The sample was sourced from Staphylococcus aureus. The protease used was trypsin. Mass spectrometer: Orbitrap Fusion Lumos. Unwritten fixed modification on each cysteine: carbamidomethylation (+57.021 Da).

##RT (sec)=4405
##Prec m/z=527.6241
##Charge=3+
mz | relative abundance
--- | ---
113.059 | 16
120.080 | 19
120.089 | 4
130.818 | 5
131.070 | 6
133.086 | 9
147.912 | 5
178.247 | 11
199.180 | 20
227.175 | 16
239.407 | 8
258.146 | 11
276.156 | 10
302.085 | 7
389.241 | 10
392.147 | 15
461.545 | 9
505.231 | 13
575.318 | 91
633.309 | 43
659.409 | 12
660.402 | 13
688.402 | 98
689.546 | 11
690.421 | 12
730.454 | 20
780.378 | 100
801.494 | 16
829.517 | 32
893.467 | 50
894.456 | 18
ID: KPYSVILFDEIEK - almost certain
Modifications: none
Calculated monoisotopic mass: 1579.8498 Da
Error: +0.4 ppm
Explained intensity: 72%
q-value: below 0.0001
Protein match: ATP-dependent Clp protease ATP-binding subunit ClpC (clpC, Q99W78)
Species: Staphylococcus aureus
Precursor neutral mass: 1579.850 Da
Residues the ladder does not order: K1-V5, D9-E10, E12-K13
Fragment assignments:
immonium F: 120.080
internal IL-CO: 199.180
internal IL: 227.175
y2-H2O: 258.146
y2: 276.156
y3: 389.241
internal FDE: 392.147
internal LFDE: 505.231
b5: 575.318
y5: 633.309
b6: 688.402
y6: 780.378
b7: 801.494
y7: 893.467